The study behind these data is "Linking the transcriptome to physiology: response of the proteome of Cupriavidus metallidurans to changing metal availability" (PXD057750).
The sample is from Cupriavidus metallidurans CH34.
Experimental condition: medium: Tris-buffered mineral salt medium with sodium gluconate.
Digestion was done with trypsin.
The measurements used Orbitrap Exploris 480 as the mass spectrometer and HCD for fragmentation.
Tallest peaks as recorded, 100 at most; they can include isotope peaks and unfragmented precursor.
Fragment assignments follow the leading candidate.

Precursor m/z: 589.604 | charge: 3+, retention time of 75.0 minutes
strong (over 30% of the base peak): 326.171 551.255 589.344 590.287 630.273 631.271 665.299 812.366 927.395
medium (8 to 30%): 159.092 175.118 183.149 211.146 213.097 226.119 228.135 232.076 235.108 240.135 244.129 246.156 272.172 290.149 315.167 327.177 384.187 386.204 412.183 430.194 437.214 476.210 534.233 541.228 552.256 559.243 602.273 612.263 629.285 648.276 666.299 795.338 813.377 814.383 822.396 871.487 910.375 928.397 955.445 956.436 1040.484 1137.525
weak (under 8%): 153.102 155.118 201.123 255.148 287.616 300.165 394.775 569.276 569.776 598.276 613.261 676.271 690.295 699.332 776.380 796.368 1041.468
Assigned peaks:
m/z 183.149: PL-CO internal
m/z 211.146: PL internal
m/z 226.119: b2-H2O
m/z 244.129: b2
m/z 290.149: y2
m/z 315.167: b3
m/z 326.171: PLD internal
m/z 327.177: PLD internal isotope
m/z 412.183: b4-H2O
m/z 430.194: b4
m/z 437.214: y3
m/z 534.233: y4-NH3
m/z 541.228: b5-H2O
m/z 551.255: y4
m/z 552.256: y4 isotope
m/z 559.243: b5
m/z 569.276: y9++
m/z 569.776: y9++ isotope
m/z 612.263: b6-H2O
m/z 613.261: b6-H2O isotope
m/z 630.273: b6
m/z 631.271: b6 isotope
m/z 648.276: y5-NH3
m/z 665.299: y5
m/z 666.299: y5 isotope
m/z 795.338: y6-NH3
m/z 812.366: y6
m/z 822.396: b8-H2O
m/z 910.375: y7-NH3
m/z 927.395: y7
m/z 928.397: y7 isotope
m/z 955.445: b9
m/z 1040.484: y8
m/z 1137.525: y9
Putative peptide: KDAN[Deamidated]EAPLDFNNFRD (confident, 98%)
PTMs: deamidation on N4 | Calculated mass: 1765.7907 Da | Share of listed intensity explained: 60% | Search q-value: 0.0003 | Residues whose order the peaks leave open: K1-D2, R14-D15